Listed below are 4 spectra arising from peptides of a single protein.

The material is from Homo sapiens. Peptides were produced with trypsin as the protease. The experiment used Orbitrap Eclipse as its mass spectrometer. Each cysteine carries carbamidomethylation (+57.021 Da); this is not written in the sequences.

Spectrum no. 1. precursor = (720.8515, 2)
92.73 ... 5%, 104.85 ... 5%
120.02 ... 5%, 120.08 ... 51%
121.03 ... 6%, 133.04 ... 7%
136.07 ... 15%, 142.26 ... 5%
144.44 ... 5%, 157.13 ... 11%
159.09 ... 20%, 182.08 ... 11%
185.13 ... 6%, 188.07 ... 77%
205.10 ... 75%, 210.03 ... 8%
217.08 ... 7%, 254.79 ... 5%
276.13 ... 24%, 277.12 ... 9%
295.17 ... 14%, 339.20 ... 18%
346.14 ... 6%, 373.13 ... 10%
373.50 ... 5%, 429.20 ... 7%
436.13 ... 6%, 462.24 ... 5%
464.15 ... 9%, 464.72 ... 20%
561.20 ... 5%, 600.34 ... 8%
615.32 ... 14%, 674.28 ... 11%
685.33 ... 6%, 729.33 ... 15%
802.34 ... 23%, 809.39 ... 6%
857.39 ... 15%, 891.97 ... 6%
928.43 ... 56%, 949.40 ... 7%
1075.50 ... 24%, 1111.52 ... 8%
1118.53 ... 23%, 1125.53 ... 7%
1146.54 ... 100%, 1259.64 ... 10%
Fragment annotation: 182.08 y1, 295.17 y2, 729.33 b5, 857.39 b6, 429.20 b6^2+, 928.43 b7, 464.72 b7^2+, 1075.50 b8, 1146.54 b9, 1259.64 b10, 809.39 y7-H2O, 157.13 internal AI-CO, 185.13 internal AI, 120.08 F immonium, 136.07 Y immonium
Proposed sequence: RFFYDQAFAIY
Probability: 99%

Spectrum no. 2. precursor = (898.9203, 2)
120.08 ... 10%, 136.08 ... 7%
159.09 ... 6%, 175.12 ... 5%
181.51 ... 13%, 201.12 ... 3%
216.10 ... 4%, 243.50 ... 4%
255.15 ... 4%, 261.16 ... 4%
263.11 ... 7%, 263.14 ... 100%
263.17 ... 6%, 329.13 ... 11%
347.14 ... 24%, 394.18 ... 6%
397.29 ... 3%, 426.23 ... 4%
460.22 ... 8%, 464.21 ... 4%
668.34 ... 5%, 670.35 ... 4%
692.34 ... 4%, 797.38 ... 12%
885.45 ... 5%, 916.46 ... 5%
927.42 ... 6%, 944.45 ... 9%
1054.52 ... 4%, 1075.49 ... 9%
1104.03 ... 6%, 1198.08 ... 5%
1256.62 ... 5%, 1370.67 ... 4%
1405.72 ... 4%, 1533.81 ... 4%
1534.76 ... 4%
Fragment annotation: 263.14 y2, 394.18 y3, 347.14 b3, 460.22 b4, 885.45 b8, 329.13 b3-H2O, 201.12 internal LS, 216.10 internal SQ, 120.08 F immonium
Proposed sequence: CSVLPLSQNQEFMPF
Probability: 99%

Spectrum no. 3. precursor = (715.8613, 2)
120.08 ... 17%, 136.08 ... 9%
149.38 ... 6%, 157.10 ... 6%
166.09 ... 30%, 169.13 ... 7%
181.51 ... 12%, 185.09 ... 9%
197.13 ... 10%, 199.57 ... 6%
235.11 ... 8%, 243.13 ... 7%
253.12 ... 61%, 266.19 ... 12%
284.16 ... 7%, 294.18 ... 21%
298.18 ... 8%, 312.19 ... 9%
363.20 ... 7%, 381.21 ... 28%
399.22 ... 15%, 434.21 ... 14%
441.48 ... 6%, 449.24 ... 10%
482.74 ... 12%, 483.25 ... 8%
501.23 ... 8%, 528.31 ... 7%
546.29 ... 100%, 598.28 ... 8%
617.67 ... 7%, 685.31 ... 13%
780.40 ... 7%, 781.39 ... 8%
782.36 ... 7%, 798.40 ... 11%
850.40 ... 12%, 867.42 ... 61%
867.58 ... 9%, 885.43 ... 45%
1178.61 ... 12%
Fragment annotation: 166.09 y1, 253.12 y2, 449.24 y4, 546.29 y5, 185.09 b2, 298.18 b3, 399.22 b4, 685.31 b7, 798.40 b8, 885.43 b9, 1178.61 b12, 235.11 y2-H2O, 381.21 b4-H2O, 867.42 b9-H2O, 157.10 a2, 169.13 internal PV-CO, 197.13 internal PV, 284.16 internal PVS, 294.18 internal PPV, 312.19 internal PIT, 598.28 internal PITGND, 120.08 F immonium
Proposed sequence: SPITGNDLSPPVSF
Probability: 99%

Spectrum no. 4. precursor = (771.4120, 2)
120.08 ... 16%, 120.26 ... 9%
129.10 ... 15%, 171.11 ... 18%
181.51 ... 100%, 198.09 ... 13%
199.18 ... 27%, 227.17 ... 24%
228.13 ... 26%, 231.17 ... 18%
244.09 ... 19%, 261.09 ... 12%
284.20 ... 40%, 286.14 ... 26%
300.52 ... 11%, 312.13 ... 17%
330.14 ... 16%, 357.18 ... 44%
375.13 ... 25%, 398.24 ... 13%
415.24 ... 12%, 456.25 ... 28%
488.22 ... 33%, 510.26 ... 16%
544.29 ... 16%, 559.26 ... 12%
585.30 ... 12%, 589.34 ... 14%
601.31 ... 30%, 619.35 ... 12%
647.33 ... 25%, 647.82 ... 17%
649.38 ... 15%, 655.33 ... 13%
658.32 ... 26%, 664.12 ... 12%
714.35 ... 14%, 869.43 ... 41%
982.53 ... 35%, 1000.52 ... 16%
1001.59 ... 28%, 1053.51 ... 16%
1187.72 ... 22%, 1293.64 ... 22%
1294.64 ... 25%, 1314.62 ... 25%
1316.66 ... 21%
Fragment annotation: 231.17 y2, 171.11 b2, 286.14 b3, 357.18 b4, 456.25 b5, 869.43 b9, 982.53 b10, 1293.64 b13-H2O, 1294.64 b13-NH3, 244.09 internal GDA, 312.13 internal NNT-H2O, 330.14 internal NNT, 398.24 internal QGVI
Proposed sequence: LGDAVEQGVINNTVL
Probability: 99%

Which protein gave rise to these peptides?
Glycine--tRNA ligase (GARS1, P41250).

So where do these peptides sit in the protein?
RFFYDQAFAIY (131-141), SPITGNDLSPPVSF (265-278), LGDAVEQGVINNTVL (392-406), CSVLPLSQNQEFMPF (616-630).

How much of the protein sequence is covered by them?
Coverage: 55 of 739 residues, 7%.